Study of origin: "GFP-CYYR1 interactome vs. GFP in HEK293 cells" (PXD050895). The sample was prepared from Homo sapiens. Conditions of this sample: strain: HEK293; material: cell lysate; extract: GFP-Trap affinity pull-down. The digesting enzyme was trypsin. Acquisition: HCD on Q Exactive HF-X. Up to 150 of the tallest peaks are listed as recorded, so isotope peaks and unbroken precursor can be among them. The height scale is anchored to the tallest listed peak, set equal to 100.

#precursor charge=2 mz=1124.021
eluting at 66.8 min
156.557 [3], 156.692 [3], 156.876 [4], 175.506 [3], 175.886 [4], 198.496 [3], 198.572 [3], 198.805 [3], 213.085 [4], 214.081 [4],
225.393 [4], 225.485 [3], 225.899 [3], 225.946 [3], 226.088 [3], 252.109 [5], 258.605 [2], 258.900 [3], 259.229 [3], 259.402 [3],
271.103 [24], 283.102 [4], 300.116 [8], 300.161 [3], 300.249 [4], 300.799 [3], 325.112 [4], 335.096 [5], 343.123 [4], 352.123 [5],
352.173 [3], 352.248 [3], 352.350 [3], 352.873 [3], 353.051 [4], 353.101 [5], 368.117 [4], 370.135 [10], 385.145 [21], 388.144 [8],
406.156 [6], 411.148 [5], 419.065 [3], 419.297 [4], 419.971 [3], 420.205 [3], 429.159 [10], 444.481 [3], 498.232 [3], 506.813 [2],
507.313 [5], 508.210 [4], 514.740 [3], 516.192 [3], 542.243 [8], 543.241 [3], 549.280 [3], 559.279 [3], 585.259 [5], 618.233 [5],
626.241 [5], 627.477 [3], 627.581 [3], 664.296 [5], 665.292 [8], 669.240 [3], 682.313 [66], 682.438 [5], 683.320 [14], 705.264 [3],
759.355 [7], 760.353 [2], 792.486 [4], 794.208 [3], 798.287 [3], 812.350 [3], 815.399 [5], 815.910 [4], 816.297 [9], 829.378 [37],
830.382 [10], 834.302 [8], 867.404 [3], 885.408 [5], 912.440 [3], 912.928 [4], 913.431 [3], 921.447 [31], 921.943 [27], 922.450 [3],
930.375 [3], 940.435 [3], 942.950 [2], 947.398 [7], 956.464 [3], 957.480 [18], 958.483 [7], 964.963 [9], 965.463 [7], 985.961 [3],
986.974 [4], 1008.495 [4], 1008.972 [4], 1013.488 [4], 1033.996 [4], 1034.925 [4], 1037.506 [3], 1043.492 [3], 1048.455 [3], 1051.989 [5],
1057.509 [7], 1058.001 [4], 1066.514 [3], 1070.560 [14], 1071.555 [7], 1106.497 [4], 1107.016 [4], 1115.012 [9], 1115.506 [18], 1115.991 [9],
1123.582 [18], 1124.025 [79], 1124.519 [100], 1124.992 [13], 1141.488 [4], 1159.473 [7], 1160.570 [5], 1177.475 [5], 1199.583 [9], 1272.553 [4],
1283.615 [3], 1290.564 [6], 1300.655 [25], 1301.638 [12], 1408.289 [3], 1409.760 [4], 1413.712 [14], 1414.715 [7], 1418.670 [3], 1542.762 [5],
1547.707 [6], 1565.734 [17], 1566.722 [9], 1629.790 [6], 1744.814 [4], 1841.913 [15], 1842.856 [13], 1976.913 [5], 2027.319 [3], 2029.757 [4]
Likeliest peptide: SGSSSPDSEITELKFPSINHD - confident, 99%
Molecular formula: C95H147N25O38
Matched intensity: 70%
Bond coverage: 19 of 20
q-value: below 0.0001
Taxon: Homo sapiens
Neutral mass: 2246.027 Da
Ion assignments:
1124.519  precursor++ isotope
1124.025  precursor++
682.313  y6
829.378  y7
921.447  y16++
921.943  y16++ isotope
1300.655  y11
271.103  y2
385.145  y3
1115.506  precursor-NH3++
957.480  y8
1565.734  b15
1841.913  y16
1413.712  y12
1070.560  y9
683.320  y6 isotope
429.159  internal-PDSE
830.382  y7 isotope
816.297  b9-H2O
1115.012  precursor-H2O++
1199.583  y10
964.963  y17++
834.302  b9
388.144  b5-H2O
300.116  internal-SPD
665.292  y6-NH3
542.243  internal-PDSEI
1414.715  y12 isotope
965.463  y17++ isotope
947.398  b10
958.483  y8 isotope
1071.555  y9 isotope
1057.509  b20++
1159.473  b12-H2O
1290.564  b13
1629.790  y14
406.156  b5
1547.707  b15-H2O
815.399  y14++
252.109  internal-NH
1177.475  b12
1976.913  b19
664.296  y6-H2O
618.233  b7
1051.989  y19++
585.259  y5
1542.762  y13
213.085  internal-PD
1008.495  y18++
1272.553  b13-H2O
368.117  y3-NH3
1744.814  y15
912.928  y16-NH3++
214.081  b3-H2O
1418.670  b14
913.431  y16-NH3++ isotope
1283.615  y11-NH3
1043.492  y19-NH3++
549.280  internal-PSINH
705.264  b8
922.450  y16++ 2nd isotope
1048.455  b11
812.350  y7-NH3
940.435  y8-NH3
543.241  internal-PDSEI isotope
498.232  y4
956.464  y17-NH3++
912.440  y16-H2O++